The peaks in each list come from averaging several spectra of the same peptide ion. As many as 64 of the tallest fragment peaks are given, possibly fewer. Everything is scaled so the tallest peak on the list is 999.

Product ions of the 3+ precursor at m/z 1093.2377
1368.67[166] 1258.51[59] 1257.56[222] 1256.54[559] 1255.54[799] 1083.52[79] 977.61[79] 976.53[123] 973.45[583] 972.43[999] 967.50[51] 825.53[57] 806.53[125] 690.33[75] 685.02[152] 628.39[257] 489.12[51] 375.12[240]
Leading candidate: LGGIPVGVIAVETQTVM[+15.9949]Q[+0.9840]VIPADPGQLDSAER 0.30; alternatively LGGIPVGVIAVETQ[+0.9840]TVM[+15.9949]QVIPADPGQLDSAER 0.30
Assigned peaks for the first candidate: y3 (375.12), y12^2 (628.39), y13^2 (685.02), y6 (690.33), b9 (806.53), y9 (972.43), y9 iso1 (973.45), b11 (976.53), b11 iso1 (977.61), y12 (1255.54), y12 iso1 (1256.54), y13 (1368.67)

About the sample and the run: Species of origin: Zea mays. MS2 fragmentation method: HCD. MS2 resolution: low (0.5 m/z tolerance).